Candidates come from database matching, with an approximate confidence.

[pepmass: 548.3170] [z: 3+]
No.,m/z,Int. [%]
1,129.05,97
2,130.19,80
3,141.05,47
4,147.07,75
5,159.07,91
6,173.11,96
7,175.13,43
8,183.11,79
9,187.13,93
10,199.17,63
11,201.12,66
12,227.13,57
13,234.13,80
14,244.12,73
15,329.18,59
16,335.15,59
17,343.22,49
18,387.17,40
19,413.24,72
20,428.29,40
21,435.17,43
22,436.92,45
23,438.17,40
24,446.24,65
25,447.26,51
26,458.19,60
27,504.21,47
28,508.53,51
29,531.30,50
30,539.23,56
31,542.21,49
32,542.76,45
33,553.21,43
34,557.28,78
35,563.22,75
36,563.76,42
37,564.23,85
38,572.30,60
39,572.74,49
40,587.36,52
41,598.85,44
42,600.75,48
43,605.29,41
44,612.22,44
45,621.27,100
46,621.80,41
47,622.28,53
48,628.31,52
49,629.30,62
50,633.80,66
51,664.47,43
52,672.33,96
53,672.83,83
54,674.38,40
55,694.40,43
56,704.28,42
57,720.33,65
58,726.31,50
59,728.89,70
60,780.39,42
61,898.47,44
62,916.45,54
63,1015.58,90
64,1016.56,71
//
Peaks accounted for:
147.07,y1 +K
234.13,y2 +S
446.24,y4 +VL
674.38,y6 +LD
916.45,y8 +NK
1015.58,y9 +V
508.53,y9 2+
572.30,y10 2+ +Q
672.33,y12 2+ +SI
728.89,y13 2+ +L
187.13,b2 +GE
387.17,b4 +LS
628.31,b6 +IQ
129.05,y1-H2O
159.07,a2
1016.56,y9 iso1
Peptide candidates:
1. GELSIQVNKLDVLSK, 99%
Monoisotopic mass: 1641.9301 Da; Bonds covered: 10 of 14; From protein: Lysine--tRNA ligase (lysS, Q112I8); Location: 134-148; Order not shown by the fragments: G1-E2, N8-K9, L10-D11, V12-L13

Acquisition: The sample originates from Trichodesmium erythraeum IMS101. Sample details: strain: IMS101. Enzyme: trypsin. Acquisition was done on Orbitrap Fusion. Fragment masses are of low resolution, good to about 0.5 m/z.